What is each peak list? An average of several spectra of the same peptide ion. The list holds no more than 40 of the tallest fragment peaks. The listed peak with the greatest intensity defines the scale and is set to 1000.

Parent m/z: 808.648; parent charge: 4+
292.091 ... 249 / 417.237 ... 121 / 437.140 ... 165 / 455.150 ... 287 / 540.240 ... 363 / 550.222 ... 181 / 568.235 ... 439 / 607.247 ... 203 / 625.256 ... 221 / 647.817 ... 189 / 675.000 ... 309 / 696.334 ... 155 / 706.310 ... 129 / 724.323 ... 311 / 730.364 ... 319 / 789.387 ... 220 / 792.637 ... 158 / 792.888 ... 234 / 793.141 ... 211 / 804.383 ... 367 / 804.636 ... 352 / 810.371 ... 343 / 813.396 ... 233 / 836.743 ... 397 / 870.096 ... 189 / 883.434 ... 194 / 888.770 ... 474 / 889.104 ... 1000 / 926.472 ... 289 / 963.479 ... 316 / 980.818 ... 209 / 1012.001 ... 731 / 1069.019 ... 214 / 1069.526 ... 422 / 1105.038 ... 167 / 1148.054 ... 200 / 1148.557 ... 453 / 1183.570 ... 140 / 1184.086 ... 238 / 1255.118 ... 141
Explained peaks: 417.237 = y4, 730.364 = y7 +PTD, 647.817 = y11^2, 963.479 = y16^2, 1012.001 = y17^2 +P, 675.000 = y17^3, 1069.019 = y18^2 +N, 1148.054 = y20^2 +SA, 1183.570 = y21^2 +A, 789.387 = y21^3, 836.743 = y23^3 +AA, 888.770 = y25^3 +GV, 926.472 = y26^3 +L, 980.818 = y27^3 +Y, 292.091 = b3 +M(ox)GS, 455.150 = b4 +Y, 568.235 = b5 +L, 625.256 = b6 +G, 724.323 = b7 +V, 437.140 = b4-H2O, 550.222 = b5-H2O, 607.247 = b6-H2O, 706.310 = b7-H2O, 540.240 = a5, 696.334 = a7, 792.637 = p-CH4SO^4, 804.383 = p-NH3^4, 792.888 = p-CH4SO^4 iso1, 793.141 = p-CH4SO^4 iso2, 804.636 = p-NH3^4 iso1, 889.104 = y25^3 iso1, 1069.526 = y18^2 iso1, 1148.557 = y20^2 iso1, 1184.086 = y21^2 iso1
Proposed sequence: M(ox)GSYLGVAAASANPPHFIHLC(cam)YKPTDGNVK, strong
PTMs: oxidation on M1 and carbamidomethylation on C21
Formula: C144H219N39O42S2
Order not fixed by the main ion series: M1-S3, S11-A12, P15-H19, L20-K23, P24-D26, G27-K30

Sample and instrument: Derived from Zea mays. The method of fragmentation was CID.